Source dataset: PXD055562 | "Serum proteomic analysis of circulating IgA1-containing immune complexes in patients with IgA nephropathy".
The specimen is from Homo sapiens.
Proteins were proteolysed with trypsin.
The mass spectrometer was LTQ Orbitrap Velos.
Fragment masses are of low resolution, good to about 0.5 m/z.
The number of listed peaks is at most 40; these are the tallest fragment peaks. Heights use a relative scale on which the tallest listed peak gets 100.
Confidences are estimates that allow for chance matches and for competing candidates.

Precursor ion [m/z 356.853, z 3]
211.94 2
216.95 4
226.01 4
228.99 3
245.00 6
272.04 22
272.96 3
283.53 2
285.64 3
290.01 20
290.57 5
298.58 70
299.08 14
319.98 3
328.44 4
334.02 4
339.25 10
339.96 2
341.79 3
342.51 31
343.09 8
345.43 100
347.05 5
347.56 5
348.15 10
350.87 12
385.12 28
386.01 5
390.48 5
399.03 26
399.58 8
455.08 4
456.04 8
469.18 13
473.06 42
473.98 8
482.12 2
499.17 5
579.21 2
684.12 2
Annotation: [(272.04, "y2"), (399.03, "b8++"), (342.51, "b7++ or y6++"), (385.12, "y3 or b4"), (469.18, "y9-NH3++ or y9-H2O++"), (350.87, "parent-H2O+++")]
Candidates, best first: {"NVGNPSDLPR": "95%"}
Modified residues: none
Formula: C44H73N15O16
Explained intensity: 26%
Backbone bonds with an ion: 1 of 9
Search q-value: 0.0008
Source protein: Zinc finger protein 440 (ZNF440, Q8IYI8)